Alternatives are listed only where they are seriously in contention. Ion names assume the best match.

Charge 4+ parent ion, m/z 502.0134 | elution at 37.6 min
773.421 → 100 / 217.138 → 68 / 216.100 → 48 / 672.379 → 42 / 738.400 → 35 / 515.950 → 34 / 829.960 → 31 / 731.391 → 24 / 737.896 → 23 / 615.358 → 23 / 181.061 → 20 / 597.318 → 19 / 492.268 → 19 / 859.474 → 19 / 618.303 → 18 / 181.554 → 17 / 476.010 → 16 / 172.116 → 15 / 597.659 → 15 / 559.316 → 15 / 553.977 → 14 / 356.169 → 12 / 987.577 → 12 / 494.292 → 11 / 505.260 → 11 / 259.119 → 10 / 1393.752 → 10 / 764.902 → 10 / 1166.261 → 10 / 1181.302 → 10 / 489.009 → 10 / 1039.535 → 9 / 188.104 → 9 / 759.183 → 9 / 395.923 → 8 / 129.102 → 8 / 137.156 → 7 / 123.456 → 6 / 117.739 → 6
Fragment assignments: y5 = 618.303; y6 +L = 731.391; y7 +K = 859.474; y8 +K = 987.577; y8(2+) = 494.292; y10(2+) +IE = 615.358; y11(2+) +N = 672.379; y12(2+) +M = 737.896; y12(3+) = 492.268; y13(2+) +A = 773.421; y13(3+) = 515.950; y14(2+) +L = 829.960; y15(3+) +M = 597.318; b2 +SQ = 216.100; y13-NH3(2+) = 764.902; a2 = 188.104; y12(2+)+i = 738.400
Candidates, best first:
  SQMLAMNIEKKLNQNSR (99%)
Mass error: +0.0 ppm; Bonds covered: 10 of 16; Species: Homo sapiens; Order not fixed by the main ion series: S1-Q2, I8-E9, N13-R17

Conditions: Material from Homo sapiens was analysed. Protease for the digest: trypsin. The instrument in this experiment was Orbitrap Eclipse; ions were fragmented by HCD.